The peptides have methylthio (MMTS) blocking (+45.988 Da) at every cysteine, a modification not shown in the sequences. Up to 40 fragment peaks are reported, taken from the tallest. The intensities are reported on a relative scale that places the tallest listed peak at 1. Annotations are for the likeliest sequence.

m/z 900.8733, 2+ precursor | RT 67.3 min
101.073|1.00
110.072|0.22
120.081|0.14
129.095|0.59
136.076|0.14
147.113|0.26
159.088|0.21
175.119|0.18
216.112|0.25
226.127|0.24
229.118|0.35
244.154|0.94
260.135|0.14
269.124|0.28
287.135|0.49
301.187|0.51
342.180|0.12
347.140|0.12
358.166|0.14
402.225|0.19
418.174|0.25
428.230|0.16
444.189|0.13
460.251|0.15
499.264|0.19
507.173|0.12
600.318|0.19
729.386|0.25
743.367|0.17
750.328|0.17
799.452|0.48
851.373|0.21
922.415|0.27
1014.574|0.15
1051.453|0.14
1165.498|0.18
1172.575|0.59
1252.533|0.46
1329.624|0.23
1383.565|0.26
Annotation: y1 (147.113), b3-H2O (269.124), b3 (287.135), internal-SQM (347.140), b4 (418.174), y8 (750.328), y9 (851.373), y10 (922.415), y11 (1051.453), y12 (1165.498), y13 (1252.533), y14 (1383.565)
What it could be:
#1 ASQMMSNEATSCGGGVPK (confidence 95%)
Modified residues: only the fixed ones
Theoretical neutral mass: 1799.7311 Da
Precursor error: +0.5 ppm
Share of listed intensity explained: 28%
Protein match: Interferon alpha inducible protein 6 (ISG12(2), Q6IEC5)
Residues: 71-88
Order not fixed by the main ion series: A1-Q3, S11-P17

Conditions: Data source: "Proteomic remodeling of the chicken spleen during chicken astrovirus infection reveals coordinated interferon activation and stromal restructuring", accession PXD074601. This one is from Gallus gallus. Experimental condition: strain: specific-pathogen-free White Leghorn; material: spleen; time: 4 days post-infection. Proteins were subjected to digestion with trypsin. The instrument used was Q Exactive.